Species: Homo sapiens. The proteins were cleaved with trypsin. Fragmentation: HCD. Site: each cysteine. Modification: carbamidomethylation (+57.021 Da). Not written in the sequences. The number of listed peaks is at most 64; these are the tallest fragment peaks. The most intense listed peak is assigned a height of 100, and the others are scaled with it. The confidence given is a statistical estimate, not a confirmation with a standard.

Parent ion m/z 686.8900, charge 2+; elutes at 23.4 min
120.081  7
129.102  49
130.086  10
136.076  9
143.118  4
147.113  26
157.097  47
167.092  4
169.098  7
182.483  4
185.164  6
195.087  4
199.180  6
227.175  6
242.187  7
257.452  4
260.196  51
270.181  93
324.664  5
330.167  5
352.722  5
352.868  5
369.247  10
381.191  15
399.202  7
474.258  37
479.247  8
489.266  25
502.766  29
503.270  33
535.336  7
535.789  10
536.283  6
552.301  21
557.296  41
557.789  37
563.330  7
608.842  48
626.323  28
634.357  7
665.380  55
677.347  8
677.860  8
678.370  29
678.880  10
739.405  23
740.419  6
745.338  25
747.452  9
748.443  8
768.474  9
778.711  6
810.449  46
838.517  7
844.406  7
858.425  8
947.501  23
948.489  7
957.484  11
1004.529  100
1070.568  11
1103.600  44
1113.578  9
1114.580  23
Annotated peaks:
147.11,y1 +K
260.20,y2 +L
489.27,y4 +ND
626.32,y5 +H
739.41,y6 +L
810.45,y7 +A
947.50,y8 +H
474.26,y8^2
1004.53,y9 +G
502.77,y9^2
1103.60,y10 +V
552.30,y10^2
608.84,y11^2 +L
157.10,b1 +[+43.0058]-I
270.18,b2 +L
369.25,b3 +V
563.33,b5 +GH
747.45,b7 +AL
1113.58,b10 +HND
557.30,b10^2
130.09,y1-17
129.10,a1
242.19,a2
535.34,a5
678.37,precursor-17^2
167.09,internal GH-28
195.09,internal GH
503.27,y9^2 iso1
Sequences that fit:
- [+43.0058]-ILVGHALHNDLK	near certain
Molecular formula: C61H101N19O17; Mass error: +2.3 ppm; Explained intensity: 70%; Backbone bonds with an ion: 10 of 11; Measured neutral mass: 1371.765 Da; Order not shown by the fragments: N9-D10